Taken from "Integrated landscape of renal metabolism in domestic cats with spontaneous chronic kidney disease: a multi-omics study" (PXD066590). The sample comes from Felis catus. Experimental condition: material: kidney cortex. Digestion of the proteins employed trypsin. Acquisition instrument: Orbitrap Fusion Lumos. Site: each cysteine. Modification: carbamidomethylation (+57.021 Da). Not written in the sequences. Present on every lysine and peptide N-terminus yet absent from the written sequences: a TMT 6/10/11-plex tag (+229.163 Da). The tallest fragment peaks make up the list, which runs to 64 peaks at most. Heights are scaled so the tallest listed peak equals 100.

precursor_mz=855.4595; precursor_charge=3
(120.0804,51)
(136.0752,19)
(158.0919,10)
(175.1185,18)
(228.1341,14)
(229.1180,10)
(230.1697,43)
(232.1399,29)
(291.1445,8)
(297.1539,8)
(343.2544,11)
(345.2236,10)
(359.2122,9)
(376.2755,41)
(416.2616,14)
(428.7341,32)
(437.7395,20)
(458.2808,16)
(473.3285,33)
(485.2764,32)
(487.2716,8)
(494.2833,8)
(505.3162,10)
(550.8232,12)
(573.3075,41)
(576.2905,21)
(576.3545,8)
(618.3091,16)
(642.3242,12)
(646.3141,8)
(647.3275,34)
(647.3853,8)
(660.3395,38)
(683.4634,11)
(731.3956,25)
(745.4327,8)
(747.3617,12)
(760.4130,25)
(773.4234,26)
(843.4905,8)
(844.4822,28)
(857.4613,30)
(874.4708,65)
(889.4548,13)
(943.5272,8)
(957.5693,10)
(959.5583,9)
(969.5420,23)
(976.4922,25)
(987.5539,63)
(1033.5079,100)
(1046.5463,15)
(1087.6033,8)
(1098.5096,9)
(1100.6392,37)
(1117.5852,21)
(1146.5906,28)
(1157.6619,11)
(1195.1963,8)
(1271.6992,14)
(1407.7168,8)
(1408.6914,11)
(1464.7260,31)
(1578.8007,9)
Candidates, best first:
#1 EVN[Deamidated]SITIIGGGFLGSELACALGR (near certain)
Mods: deamidation on N3; Molecular formula: C109[13C]4H187N28[15N]O36S; Calculated monoisotopic mass: 2563.3519 Da; Precursor error: +1.9 ppm; Intensity explained: 62%; Taxon: Felis catus; Measured neutral mass: 2563.357 Da; Residues the ladder does not order: none
Assignments:
- 120.08: imm(F)
- 158.09: y1-17
- 175.12: y1
- 228.13: IGG internal
- 230.17: whole tag
- 232.14: y2
- 345.22: y3
- 359.21: b1
- 416.26: y4
- 458.28: b2
- 573.31: b3
- 576.29: y5
- 642.32: b4-18
- 647.33: y6
- 660.34: b4
- 745.43: a5
- 760.41: y7
- 773.42: b5
- 874.47: b6
- 889.45: y8
- 959.56: a7
- 969.54: b7-18
- 976.49: y9
- 987.55: b7
- 1033.51: y10
- 1100.64: b8
- 1146.59: y11
- 1157.66: b9
- 1271.70: b11
- 1464.73: y15